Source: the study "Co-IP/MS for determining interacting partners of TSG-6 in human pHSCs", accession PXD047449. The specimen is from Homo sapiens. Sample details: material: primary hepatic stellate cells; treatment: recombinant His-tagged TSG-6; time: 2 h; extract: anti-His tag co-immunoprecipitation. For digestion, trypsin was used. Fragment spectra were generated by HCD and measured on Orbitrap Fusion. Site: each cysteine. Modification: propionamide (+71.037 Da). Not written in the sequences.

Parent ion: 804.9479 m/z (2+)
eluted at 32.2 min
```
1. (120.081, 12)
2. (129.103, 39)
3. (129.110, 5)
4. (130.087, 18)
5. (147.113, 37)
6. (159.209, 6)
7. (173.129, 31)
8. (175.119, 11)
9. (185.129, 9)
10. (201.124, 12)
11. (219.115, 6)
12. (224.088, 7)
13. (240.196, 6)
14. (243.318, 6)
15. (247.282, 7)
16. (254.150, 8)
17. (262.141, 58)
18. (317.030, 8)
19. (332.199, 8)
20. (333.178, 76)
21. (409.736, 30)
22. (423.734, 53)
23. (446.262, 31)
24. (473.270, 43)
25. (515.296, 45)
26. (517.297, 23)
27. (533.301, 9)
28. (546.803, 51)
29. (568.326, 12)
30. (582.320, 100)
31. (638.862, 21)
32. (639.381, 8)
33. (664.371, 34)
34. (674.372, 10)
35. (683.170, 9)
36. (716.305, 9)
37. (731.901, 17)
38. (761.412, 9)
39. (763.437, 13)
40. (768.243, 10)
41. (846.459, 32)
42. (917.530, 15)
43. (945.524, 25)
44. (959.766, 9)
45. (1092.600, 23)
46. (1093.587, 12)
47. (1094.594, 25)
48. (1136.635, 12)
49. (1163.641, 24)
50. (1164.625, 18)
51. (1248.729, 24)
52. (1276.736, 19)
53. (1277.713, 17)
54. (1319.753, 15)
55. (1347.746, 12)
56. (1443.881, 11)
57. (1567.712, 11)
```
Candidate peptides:
1) SLGTRPPHVFAIADK, 0.99
Formula: C73H117N21O20 | Calculated monoisotopic mass: 1607.8784 Da | Error: +1.8 ppm | From protein: Unconventional myosin-VI (MYO6, Q9UM54) | Residues: 119-133 | Organism: Homo sapiens | Measured neutral mass: 1607.881 Da | Order not shown by the fragments: S1-L2, G3-R5, P6-H8
Labelled peaks: {"147.113": "y1", "262.141": "y2", "333.178": "y3", "446.262": "y4", "517.297": "y5", "664.371": "y6", "763.437": "y7", "1094.594": "y10", "201.124": "b2", "515.296": "b5", "846.459": "b8", "423.734": "b8(2+)", "945.524": "b9", "473.270": "b9(2+)", "1092.600": "b10", "546.803": "b10(2+)", "1163.641": "b11", "582.320": "b11(2+)", "1276.736": "b12", "638.862": "b12(2+)", "1347.746": "b13", "674.372": "b13(2+)", "731.901": "b14(2+)", "129.103": "y1-18", "130.087": "y1-17", "173.129": "a2", "917.530": "a9", "1248.729": "a12", "1319.753": "a13", "185.129": "internal-AI", "219.115": "internal-FA", "332.199": "internal-FAI", "120.081": "F immonium"}